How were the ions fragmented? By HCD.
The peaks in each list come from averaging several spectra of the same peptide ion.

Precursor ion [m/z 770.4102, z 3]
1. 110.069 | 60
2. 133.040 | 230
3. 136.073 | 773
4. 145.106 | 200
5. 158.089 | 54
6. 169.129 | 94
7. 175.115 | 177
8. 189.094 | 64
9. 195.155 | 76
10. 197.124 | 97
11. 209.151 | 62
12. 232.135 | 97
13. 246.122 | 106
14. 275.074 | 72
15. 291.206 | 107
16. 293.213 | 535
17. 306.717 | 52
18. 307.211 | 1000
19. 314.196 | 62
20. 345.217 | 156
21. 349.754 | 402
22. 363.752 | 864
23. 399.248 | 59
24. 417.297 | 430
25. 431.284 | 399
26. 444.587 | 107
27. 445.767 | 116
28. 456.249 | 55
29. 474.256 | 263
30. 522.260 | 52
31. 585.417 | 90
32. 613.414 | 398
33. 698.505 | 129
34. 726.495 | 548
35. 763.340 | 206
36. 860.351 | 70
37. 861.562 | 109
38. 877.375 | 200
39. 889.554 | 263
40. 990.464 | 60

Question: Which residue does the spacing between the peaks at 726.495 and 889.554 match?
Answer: The gap amounts to 163.059; the matching residue is tyrosine (Y) at residue mass 163.063.

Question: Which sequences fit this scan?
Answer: [+144.1021]-K[+144.1021]PVLYVGGGC[+57.0215]LNSSDELGR, very high

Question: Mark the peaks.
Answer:
- y1, 175.12
- y2, 232.14
- y3, 345.22
- y4, 474.26
- y7, 763.34
- y8, 877.38
- y9, 990.46
- b1, 417.30
- b1++, 209.15
- b3, 613.41
- b3++, 307.21
- b4, 726.50
- b4++, 363.75
- b5, 889.55
- y1-NH3, 158.09
- y4-H2O, 456.25
- y8-NH3, 860.35
- a3, 585.42
- a4, 698.51
- a5, 861.56
- internal PV-CO, 169.13
- internal PV, 197.12
- internal GGC[+57.0215], 275.07
- imm C(cam), 133.04
- imm Y, 136.07
- cleaved tag, 145.11